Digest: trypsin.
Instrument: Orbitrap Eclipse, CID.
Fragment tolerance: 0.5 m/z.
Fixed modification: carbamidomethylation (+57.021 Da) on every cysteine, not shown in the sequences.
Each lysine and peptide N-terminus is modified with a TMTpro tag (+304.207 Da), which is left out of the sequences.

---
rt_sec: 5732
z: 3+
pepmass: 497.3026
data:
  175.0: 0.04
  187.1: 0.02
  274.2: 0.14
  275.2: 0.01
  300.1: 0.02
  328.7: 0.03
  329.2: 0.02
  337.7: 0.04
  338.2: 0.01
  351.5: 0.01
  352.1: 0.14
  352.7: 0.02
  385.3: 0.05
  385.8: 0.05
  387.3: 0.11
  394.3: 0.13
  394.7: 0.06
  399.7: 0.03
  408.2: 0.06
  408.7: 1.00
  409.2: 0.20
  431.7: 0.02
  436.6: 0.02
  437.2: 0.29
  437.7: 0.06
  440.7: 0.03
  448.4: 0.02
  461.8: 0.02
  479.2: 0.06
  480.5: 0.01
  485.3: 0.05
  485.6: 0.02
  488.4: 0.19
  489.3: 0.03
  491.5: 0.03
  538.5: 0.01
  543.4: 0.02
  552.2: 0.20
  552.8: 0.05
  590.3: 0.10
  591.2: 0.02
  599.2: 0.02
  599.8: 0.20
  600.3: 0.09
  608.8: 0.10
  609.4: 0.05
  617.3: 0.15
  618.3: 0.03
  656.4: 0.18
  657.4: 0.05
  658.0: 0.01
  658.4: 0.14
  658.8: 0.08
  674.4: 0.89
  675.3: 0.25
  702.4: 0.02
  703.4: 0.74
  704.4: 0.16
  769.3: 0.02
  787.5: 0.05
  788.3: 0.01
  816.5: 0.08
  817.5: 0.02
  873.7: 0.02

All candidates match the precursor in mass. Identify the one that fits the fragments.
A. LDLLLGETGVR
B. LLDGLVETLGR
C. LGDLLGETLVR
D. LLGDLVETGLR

Option C. Counting the matched b and y ions gives 4 for A, 8 for B, 13 for C and 8 for D.

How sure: 0.99
Ion assignments: {"y1": 175.0, "y2": 274.2, "y6-H2O²⁺": 328.7, "y6²⁺": 337.7, "y7-H2O²⁺": 385.3, "y3": 387.3, "y7²⁺": 394.3, "b5-H2O²⁺": 399.7, "b5²⁺": 408.7, "b6²⁺": 437.2, "y4": 488.4, "y4 isotope": 489.3, "b8²⁺": 552.2, "b3": 590.3, "b3 isotope": 591.2, "b9-H2O²⁺": 599.8, "b9²⁺": 608.8, "y5": 617.3, "y5 isotope": 618.3, "y6-H2O": 656.4, "y6-H2O isotope": 657.4, "b10²⁺": 658.4, "y6": 674.4, "y6 isotope": 675.3, "b4": 703.4, "b4 isotope": 704.4, "y7": 787.5, "y7 isotope": 788.3, "b5": 816.5, "b5 isotope": 817.5, "b6": 873.7}